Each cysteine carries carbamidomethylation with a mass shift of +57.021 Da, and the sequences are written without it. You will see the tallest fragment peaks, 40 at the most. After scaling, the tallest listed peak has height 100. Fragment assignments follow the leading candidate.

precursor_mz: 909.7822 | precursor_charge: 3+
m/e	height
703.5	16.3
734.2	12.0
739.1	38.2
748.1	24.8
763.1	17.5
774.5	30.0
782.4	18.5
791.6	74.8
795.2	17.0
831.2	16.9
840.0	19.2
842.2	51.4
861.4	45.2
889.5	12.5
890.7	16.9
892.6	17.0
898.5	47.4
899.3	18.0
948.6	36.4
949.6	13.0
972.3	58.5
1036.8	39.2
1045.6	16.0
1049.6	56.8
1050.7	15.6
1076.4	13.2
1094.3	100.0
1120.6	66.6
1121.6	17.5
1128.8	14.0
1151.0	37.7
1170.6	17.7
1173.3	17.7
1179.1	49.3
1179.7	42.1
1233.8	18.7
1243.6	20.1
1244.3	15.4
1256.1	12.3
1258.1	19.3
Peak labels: none made
Shortlist: no reliable match

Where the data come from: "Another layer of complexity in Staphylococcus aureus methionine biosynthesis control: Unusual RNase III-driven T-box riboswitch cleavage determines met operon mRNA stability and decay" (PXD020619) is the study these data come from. The sample was taken from Staphylococcus aureus subsp. aureus str. Newman. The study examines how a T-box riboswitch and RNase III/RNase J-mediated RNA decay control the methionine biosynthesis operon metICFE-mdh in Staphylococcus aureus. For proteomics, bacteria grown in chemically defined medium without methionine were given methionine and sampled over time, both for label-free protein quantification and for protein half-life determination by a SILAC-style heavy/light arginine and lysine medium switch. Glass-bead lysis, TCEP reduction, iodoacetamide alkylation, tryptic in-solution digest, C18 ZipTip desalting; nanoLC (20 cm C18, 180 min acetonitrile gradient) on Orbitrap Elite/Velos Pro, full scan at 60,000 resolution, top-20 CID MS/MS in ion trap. Conditions of this sample: strain: Newman; material: cells; medium: chemically defined medium without methionine; treatment: methionine addition after methionine deprivation; dose: 10 mM methionine. Digest: trypsin. MS2 resolution: low (0.5 m/z tolerance).